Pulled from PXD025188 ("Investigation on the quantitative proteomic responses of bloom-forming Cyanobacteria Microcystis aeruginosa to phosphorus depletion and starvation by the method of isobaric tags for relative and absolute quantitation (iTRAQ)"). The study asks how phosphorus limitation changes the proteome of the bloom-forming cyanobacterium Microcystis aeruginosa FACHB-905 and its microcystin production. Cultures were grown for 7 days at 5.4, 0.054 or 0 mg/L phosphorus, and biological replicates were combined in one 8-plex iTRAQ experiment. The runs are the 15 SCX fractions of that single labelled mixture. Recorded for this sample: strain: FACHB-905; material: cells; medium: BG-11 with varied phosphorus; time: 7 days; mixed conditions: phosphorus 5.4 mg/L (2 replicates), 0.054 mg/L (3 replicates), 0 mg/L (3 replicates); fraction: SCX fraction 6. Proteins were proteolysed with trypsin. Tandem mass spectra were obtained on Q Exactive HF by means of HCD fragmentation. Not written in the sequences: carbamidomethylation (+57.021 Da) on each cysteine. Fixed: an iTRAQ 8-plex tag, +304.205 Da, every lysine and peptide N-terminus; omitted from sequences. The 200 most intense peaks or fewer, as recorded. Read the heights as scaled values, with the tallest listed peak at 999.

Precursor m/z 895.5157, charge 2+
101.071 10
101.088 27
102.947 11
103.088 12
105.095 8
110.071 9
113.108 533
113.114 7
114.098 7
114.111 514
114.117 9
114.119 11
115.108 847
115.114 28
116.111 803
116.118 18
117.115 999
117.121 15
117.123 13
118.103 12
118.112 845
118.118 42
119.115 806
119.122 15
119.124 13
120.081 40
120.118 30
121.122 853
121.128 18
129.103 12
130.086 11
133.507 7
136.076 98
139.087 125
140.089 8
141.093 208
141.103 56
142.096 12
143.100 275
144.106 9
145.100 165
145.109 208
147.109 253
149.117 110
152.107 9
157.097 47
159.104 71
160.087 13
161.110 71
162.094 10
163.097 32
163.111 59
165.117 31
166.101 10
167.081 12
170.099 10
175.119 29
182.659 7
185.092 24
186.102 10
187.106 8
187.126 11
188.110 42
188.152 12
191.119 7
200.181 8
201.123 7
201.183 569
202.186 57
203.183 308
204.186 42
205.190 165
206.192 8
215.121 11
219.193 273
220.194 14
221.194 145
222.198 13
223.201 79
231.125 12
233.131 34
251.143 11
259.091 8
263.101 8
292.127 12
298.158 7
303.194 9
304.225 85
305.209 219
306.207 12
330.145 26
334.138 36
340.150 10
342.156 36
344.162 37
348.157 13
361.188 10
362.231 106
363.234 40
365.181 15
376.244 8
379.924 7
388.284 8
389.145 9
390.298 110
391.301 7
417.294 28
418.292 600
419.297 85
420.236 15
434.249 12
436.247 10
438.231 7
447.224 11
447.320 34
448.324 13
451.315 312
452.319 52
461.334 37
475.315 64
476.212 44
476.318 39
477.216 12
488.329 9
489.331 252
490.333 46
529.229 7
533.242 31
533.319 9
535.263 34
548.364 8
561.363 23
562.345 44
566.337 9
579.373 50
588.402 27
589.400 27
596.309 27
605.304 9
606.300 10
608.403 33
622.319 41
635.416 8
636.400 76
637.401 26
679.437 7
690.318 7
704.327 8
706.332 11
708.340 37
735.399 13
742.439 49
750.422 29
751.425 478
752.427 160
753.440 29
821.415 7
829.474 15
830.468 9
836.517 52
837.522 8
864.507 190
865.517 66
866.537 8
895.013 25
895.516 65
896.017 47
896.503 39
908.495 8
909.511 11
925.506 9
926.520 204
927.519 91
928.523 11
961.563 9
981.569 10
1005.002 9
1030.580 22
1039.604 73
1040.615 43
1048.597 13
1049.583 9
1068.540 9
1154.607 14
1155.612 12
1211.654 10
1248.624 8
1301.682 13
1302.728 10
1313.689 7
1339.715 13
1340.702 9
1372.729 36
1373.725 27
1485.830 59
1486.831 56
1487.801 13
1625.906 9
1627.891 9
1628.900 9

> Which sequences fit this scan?
LAFDLPSYQK
Confidence in the match: almost certain, 99%
Other contenders: none close

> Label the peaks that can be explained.
451.32 is y1, 579.37 is y2, 742.44 is y3, 829.47 is y4, 926.52 is y5, 1039.60 is y6, 1301.68 is y8, 1372.73 is y9, 418.29 is b1, 489.33 is b2, 636.40 is b3, 751.43 is b4, 864.51 is b5, 961.56 is b6, 1048.60 is b7, 1211.65 is b8, 1339.72 is b9, 561.36 is y2-H2O, 562.35 is y2-NH3, 1030.58 is b7-H2O, 390.30 is a1, 461.33 is a2, 608.40 is a3, 836.52 is a5, 895.52 is precursor^2, 334.14 is int(AFD), 447.22 is int(AFDL), 476.21 is int(PSYQ), 101.07 is imm Q, 136.08 is imm Y, 305.21 is tag ion, 113.11 is reporter ion, 113.11 is reporter ion, 114.11 is reporter ion, 114.12 is reporter ion, 114.12 is reporter ion, 115.11 is reporter ion, 115.11 is reporter ion, 116.11 is reporter ion, 116.12 is reporter ion, 117.12 is reporter ion, 117.12 is reporter ion, 118.10 is reporter ion, 118.11 is reporter ion, 118.12 is reporter ion, 119.12 is reporter ion, 119.12 is reporter ion, 120.12 is reporter ion, 121.12 is reporter ion, 391.30 is a1+i, 419.30 is b1+i, 452.32 is y1+i, 477.22 is int(PSYQ)+i, 490.33 is b2+i, 637.40 is b3+i, 752.43 is b4+i, 837.52 is a5+i, 865.52 is b5+i, 896.02 is precursor^2+i, 927.52 is y5+i, 928.52 is y5+2i, 1040.62 is y6+i, 1373.73 is y9+i

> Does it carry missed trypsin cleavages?
Missed sites: 0.

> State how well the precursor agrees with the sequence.
theoretical_mz=895.5190; error=-3.7 ppm.

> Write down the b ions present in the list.
b1, b2, b3, b4, b5, b6, b7, b8 and b9.